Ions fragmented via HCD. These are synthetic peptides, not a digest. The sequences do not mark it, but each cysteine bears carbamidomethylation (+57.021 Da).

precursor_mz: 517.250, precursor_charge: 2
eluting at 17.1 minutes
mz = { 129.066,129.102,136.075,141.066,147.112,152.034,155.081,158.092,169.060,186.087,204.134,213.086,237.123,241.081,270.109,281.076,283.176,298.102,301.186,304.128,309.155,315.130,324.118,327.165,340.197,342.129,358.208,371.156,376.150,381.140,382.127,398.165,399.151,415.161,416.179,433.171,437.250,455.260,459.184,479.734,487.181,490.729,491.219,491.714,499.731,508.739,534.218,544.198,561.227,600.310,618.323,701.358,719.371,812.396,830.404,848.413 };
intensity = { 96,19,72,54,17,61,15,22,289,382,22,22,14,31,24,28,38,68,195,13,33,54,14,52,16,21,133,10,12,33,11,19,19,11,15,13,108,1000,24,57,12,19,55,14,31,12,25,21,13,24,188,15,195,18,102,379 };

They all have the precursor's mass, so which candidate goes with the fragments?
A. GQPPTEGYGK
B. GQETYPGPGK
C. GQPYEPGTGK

Choice B, GQETYPGPGK. b and y ions matched to peaks: 4 for A, 11 for B and 4 for C.

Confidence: 0.99
Annotated peaks: y(1)-H2O 129.10; Y immonium 136.08; y(1) 147.11; PG internal 155.08; a(2) 158.09; b(2)-NH3 169.06; b(2) 186.09; y(2) 204.13; y(3)-H2O 283.18; b(3)-NH3 298.10; y(3) 301.19; PGPG internal 309.16; b(3) 315.13; y(4)-H2O 340.20; y(4) 358.21; b(4)-H2O 398.17; b(4)-NH3 399.15; b(4) 416.18; y(5) 455.26; y(9)-H2O^2+ 479.73; p-NH3^2+ 508.74; b(5)-H2O 561.23; y(6) 618.32; y(7)-H2O 701.36; y(7) 719.37; y(8)-H2O 830.40; y(8) 848.41